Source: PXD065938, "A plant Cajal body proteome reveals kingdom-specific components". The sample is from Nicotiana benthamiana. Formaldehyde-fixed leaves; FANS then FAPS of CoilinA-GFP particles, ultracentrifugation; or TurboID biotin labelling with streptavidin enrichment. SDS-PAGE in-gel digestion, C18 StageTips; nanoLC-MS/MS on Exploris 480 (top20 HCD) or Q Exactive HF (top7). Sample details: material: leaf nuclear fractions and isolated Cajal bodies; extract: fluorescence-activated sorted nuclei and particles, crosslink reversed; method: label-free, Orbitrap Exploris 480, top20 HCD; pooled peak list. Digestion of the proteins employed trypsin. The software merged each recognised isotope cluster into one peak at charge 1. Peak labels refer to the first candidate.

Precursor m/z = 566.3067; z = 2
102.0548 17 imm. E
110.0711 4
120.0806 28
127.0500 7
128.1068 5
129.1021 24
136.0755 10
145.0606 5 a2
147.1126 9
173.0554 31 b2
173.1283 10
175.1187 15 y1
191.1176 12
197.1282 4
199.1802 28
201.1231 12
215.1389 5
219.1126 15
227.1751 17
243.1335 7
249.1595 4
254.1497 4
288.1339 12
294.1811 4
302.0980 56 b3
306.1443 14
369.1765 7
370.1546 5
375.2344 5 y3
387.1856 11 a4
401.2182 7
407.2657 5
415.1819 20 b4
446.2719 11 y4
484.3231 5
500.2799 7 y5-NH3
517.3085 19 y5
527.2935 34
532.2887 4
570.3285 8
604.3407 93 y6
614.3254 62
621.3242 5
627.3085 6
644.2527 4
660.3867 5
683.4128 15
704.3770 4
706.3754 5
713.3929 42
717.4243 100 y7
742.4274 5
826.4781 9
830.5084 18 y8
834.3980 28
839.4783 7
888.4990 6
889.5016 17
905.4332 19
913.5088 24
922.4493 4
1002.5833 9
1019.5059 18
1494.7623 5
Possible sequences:
1) GDEIISAASIR (strong)
PTMs: none
Elemental formula: C47H82N14O18
Calculated mass: 1130.5932 Da
Backbone bonds with an ion: 8 of 10
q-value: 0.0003